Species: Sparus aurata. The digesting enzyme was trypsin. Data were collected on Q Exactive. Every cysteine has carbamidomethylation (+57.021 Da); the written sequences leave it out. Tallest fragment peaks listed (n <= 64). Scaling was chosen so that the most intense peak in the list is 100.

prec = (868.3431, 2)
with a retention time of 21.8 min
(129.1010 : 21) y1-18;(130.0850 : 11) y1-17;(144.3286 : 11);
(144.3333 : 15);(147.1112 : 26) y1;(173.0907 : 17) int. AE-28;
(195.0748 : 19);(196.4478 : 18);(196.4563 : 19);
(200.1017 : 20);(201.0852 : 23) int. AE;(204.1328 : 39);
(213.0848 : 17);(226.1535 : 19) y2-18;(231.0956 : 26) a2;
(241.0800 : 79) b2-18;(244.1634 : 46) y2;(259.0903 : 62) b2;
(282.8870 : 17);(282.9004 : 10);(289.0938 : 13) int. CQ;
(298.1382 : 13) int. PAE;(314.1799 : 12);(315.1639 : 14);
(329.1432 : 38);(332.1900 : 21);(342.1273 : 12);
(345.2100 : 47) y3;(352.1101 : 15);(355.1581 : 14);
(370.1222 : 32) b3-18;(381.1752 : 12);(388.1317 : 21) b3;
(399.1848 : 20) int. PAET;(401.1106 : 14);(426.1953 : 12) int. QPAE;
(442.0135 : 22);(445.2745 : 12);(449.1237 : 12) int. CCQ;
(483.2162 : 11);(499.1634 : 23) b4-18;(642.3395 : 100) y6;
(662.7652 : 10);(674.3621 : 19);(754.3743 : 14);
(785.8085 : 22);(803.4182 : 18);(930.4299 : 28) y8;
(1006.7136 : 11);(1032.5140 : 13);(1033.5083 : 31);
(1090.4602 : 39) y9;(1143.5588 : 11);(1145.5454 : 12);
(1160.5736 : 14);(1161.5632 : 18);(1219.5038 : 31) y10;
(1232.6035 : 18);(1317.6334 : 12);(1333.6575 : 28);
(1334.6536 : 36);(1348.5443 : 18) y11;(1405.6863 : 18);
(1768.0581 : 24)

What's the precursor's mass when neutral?
1734.672 Da, from (m/z − 1.00728) × 2.

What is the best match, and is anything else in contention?
EEEEECCQPAETPK
Confidence: 99%

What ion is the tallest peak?
Assignment for m/z 642.3395: y6, i.e. the last 6 residues (PAETPK), charge 1+.

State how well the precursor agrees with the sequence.
The theoretical value, m/z 868.3429, yields a relative error of +0.2 ppm.

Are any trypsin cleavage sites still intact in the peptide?
No missed cleavages.